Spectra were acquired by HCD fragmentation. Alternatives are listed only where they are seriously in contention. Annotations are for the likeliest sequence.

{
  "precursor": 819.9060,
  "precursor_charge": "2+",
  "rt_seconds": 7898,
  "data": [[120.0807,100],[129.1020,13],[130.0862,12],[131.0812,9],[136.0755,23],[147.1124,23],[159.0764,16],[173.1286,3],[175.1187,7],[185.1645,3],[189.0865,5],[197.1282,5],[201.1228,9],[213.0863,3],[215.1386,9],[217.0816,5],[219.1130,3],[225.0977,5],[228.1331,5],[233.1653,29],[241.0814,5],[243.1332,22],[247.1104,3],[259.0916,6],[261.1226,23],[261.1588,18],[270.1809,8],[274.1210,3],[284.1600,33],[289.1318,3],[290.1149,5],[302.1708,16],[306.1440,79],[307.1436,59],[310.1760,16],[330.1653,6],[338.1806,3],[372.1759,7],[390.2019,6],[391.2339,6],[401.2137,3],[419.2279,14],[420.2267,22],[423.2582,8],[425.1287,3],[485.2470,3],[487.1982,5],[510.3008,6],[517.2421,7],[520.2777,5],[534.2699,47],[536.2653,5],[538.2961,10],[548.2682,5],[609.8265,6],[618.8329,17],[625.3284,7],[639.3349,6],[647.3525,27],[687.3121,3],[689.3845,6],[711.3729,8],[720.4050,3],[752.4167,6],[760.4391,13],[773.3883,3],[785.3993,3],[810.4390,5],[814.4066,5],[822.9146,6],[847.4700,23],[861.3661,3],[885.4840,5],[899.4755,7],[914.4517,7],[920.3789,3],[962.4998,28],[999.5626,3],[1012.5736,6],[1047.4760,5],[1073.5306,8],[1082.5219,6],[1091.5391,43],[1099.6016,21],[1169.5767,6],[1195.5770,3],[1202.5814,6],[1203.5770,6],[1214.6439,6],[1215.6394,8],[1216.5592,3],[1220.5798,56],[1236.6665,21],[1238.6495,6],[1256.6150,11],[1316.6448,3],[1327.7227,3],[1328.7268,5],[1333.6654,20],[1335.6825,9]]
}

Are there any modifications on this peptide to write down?
Yes, it has carbamidomethylation on C13.

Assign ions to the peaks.
m/z 147.1124: y1 +K
m/z 307.1436: y2 +C(+57.02)
m/z 420.2267: y3 +I
m/z 534.2699: y4 +N
m/z 647.3525: y5 +L
m/z 760.4391: y6 +L
m/z 847.4700: y7 +S
m/z 962.4998: y8 +D
m/z 1091.5391: y9 +E
m/z 1220.5798: y10 +E
m/z 1333.6654: y11 +L
m/z 159.0764: b2 +SA
m/z 306.1440: b3 +F
m/z 419.2279: b4 +L
m/z 548.2682: b5 +E
m/z 129.1020: y1-H2O
m/z 130.0862: y1-NH3
m/z 289.1318: y2-H2O
m/z 290.1149: y2-NH3
m/z 517.2421: y4-NH3
m/z 1073.5306: y9-H2O
m/z 1316.6448: y11-NH3
m/z 401.2137: b4-H2O
m/z 861.3661: b8-H2O
m/z 131.0812: a2
m/z 391.2339: a4
m/z 520.2777: a5
m/z 173.1286: int(SL-CO)
m/z 201.1228: int(SL)
m/z 215.1386: int(LE-CO)
m/z 219.1130: int(AF)
m/z 228.1331: int(LN)
m/z 233.1653: int(FL-CO)
m/z 241.0814: int(EE-H2O)
m/z 243.1332: int(LE)
m/z 259.0916: int(EE)
m/z 261.1588: int(FL)
m/z 274.1210: int(IC(+57.02))
m/z 372.1759: int(LEE)
m/z 390.2019: int(FLE)
m/z 120.0807: imm F

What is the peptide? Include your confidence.
SAFLEEDSLLNIC(+57.02)K - 0.99
Apparently also in the isolation window: STLVHSLFLTDLYK/2 at m/z 818.95, with b2 189.0865, b3 302.1708, y2 310.1760, y3 423.2582, b5 538.2961, b6 625.3284, y5 639.3349, y6 752.4167, b8 885.4840, y8 1012.5736, y9 1099.6016, b11 1214.6439, y10 1236.6665, b12 1327.7227